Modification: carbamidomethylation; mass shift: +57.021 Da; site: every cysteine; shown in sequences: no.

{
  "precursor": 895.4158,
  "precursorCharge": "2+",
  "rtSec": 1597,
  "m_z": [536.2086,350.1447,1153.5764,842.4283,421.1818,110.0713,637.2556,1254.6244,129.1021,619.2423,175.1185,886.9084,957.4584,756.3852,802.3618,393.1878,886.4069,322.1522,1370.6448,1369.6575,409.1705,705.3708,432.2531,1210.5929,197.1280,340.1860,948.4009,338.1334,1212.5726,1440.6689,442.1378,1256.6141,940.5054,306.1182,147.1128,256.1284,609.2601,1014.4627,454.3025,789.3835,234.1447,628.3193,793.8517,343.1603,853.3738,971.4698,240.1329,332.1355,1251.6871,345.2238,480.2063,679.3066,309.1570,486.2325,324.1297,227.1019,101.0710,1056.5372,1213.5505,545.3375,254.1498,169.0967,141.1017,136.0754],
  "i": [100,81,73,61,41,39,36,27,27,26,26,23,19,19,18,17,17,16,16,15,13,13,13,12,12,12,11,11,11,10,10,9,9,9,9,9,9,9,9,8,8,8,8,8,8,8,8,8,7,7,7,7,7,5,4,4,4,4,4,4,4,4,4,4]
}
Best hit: (pyro)-QTHADTPVDHCLSGIR (prob. 0.99)
Molecular formula: C74H116N24O26S | Monoisotopic mass: 1788.8213 Da | Cleavages seen: 12 of 15 | Protein: Serine protease FAM111B (FAM111B, Q6SJ93) | Measured neutral mass: 1788.817 Da | Stretches of unproven order: Q1-T2, P7-V8, G14-I15
Assignments: 536.21 (b5); 350.14 (b3); 1153.58 (y10); 842.43 (y7); 421.18 (b4); 110.07 (immonium H); 637.26 (b6); 1254.62 (y11); 619.24 (b6-H2O); 175.12 (y1); 886.91 (parent-NH3 2+); 957.46 (y8); 393.19 (a4); 886.41 (parent-H2O 2+); 322.15 (a3); 1369.66 (y12); 705.37 (y6); 432.25 (y4); 197.13 (int PV); 948.40 (b9); 609.26 (a6); 789.38 (y14 2+); 332.14 (b3-H2O); 345.22 (y3); 324.13 (int HAD); 101.07 (immonium Q); 545.34 (y5)

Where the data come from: Species: Homo sapiens. Sample details: run type: fraction series; strain: MHCC97H; material: cells; health: hepatocellular carcinoma; method: Q Exactive, data-dependent LC-MS/MS. The fragmentation method was HCD.